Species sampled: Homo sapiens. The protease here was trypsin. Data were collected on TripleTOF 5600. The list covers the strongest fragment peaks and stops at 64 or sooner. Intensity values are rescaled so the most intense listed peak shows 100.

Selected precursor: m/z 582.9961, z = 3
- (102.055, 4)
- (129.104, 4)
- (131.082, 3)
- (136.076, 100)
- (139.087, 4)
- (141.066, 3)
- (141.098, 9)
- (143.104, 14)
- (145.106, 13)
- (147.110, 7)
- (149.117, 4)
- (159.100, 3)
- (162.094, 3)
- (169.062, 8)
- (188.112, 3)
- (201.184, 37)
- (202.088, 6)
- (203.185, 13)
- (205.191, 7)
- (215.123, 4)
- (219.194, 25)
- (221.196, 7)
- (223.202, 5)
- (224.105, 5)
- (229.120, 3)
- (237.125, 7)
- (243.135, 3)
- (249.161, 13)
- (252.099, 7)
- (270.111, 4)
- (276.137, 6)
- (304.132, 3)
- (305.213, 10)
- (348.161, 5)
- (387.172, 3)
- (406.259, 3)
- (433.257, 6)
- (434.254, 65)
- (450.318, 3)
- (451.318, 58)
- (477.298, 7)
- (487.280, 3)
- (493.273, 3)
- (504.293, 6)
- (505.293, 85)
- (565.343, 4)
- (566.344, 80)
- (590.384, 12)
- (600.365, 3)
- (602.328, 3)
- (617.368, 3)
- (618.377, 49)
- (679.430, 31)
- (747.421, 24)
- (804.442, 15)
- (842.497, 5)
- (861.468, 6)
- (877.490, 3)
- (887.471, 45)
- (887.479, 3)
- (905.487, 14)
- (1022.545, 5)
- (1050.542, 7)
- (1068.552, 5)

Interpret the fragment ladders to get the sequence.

For precursor m/z 582.9961 and charge 3+: neutral mass 1745.966 Da.

y series, reading in from the C-terminus, initial value water plus a proton (19.018):
y1 451.318: +432.300 = K(+304.21)
y2 566.344: +115.026 = D
y3 679.430: +113.086 = L/I
y4 842.497: +163.067 = Y
Delta mass, final y ion to intact peptide (MH+): 904.48 = a gap (residues unknown)

Series: b; read from: N-terminus; start: a proton (1.007):
b1 434.254: +433.247 = E with the terminal +304.21
b2 505.293: +71.039 = A
b3 618.377: +113.084 = L/I
b4 747.421: +129.044 = E
b5 804.442: +57.021 = G
b6 905.487: +101.045 = T
b7 1068.552: +163.065 = Y
From: last b ion; to: whole peptide (MH+ - H2O); difference: 660.41 = a gap (residues unknown)

The assignment is [+304.2054]-EAIEGTYIDK[+304.2054], and calculation gives its mass as 1745.966 Da. The mass differences alone cannot distinguish L from I.

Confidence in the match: high, 99%
Peaks accounted for: 102.055 imm. E; 136.076 imm. Y; 229.120 internal-ID; 243.135 internal-IE; 305.213 cleaved tag; 406.259 a(1); 434.254 b(1); 451.318 y(1); 477.298 a(2); 487.280 b(2)-H2O; 505.293 b(2); 566.344 y(2); 590.384 a(3); 600.365 b(3)-H2O; 618.377 b(3); 679.430 y(3); 747.421 b(4); 804.442 b(5); 842.497 y(4); 877.490 a(6); 887.479 b(6)-H2O; 905.487 b(6); 1050.542 b(7)-H2O; 1068.552 b(7)